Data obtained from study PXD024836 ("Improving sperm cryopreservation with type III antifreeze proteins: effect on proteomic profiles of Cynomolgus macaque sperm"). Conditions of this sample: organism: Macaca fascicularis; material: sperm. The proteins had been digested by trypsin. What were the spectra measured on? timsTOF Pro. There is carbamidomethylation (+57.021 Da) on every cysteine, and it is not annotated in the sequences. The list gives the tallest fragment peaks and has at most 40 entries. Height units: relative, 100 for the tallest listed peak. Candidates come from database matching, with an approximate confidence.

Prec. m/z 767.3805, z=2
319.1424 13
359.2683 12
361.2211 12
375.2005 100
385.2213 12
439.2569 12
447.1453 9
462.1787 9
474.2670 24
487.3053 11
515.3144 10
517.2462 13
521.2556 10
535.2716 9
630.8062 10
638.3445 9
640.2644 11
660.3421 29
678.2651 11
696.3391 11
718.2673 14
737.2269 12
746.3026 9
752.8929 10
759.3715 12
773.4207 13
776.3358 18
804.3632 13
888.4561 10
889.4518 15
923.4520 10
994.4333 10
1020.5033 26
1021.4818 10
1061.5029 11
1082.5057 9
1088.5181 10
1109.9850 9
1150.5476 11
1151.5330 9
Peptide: IAAQMMDIWVPMK
Certainty: strong, 90%
Other candidates: none in contention
Modified residues: none | Chemical formula: C69H112N16O17S3 | Monoisotopic mass: 1532.7553 Da | Error: -5.8 ppm | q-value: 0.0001 | Residues whose order the peaks leave open: I1-Q4, P11-K13
Labelled peaks: 375.2005: y3; 660.3421: y5; 474.2670: y4; 773.4207: y6; 1150.5476: y9; 888.4561: y7; 462.1787: internal AQMM